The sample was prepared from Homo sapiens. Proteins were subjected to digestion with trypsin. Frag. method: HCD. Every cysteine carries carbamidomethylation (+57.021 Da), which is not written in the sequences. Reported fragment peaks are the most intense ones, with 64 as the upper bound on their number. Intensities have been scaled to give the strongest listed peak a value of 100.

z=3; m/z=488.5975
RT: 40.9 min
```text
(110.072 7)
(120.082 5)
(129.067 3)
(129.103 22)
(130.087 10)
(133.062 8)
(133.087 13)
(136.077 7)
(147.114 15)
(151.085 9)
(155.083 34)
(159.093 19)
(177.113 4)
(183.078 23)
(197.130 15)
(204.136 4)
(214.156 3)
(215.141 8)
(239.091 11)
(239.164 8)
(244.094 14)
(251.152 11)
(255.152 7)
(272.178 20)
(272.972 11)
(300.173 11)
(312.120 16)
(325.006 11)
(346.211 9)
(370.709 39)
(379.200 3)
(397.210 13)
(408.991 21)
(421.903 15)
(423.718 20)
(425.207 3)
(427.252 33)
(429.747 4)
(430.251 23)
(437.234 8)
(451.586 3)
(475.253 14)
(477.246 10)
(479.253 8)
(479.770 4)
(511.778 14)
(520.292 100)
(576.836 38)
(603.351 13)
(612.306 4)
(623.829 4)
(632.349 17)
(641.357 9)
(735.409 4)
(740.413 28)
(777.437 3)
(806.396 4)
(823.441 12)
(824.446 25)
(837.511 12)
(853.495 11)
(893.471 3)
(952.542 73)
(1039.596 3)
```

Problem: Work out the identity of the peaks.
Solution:
y1+ +K	147.11
y3+ +AQ	346.21
y4+ +E	475.25
y5+ +K	603.35
y6+ +H	740.41
y6++	370.71
y7+ +L	853.50
y7++	427.25
y8++ +W	520.29
y9++ +I	576.84
y10++ +E	641.36
y11+++ +A	451.59
b2+ +[-17.0265]-QA	183.08
b3+ +E	312.12
b4+ +I	425.21
y1-H2O+	129.10
y1-NH3+	130.09
y8-NH3++	511.78
y10-H2O++	632.35
a2+	155.08
a4+	397.21
internal LH	251.15
internal IW-CO	272.18
internal IW	300.17
internal WLH	437.23
imm. H	110.07
imm. W	159.09

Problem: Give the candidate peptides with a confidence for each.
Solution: [-17.0265]-QAEIWLHKEAQK
Probability: 99%